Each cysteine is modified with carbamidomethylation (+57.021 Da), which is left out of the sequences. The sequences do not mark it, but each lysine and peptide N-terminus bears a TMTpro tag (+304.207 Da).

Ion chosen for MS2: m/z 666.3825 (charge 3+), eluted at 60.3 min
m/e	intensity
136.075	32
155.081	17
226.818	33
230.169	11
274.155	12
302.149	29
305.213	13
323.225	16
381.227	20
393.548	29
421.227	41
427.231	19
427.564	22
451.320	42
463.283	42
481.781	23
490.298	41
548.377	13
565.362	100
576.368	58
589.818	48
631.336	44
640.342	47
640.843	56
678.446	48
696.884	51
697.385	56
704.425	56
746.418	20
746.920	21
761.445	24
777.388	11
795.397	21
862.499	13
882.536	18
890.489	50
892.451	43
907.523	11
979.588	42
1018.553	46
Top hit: GTIQGEQPGFINK
Confidence in the match: secure
Other candidates: none found
Elemental formula: C77[13C]14H147N19[15N]4O26; Monoisotopic mass: 1996.1239 Da; Backbone bonds with an ion: 10 of 12; Measured neutral mass: 1996.126 Da; Cleavage: one end was not made by the enzyme; Residues whose order the peaks leave open: G1-T2, G9-F10
Marked peaks:
155.081 → internal-PG
302.149 → internal-PGF
305.213 → tag ion
451.320 → y1
463.283 → b2
481.781 → y6-NH3(2+)
490.298 → y6(2+)
548.377 → a3
565.362 → y2
576.368 → b3
678.446 → y3
704.425 → b4
761.445 → b5
862.499 → a6
882.536 → y5
890.489 → b6
979.588 → y6
1018.553 → b7

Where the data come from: Protein digestion was performed with trypsin. The mass spectrometer used for acquisition was Orbitrap Fusion Lumos.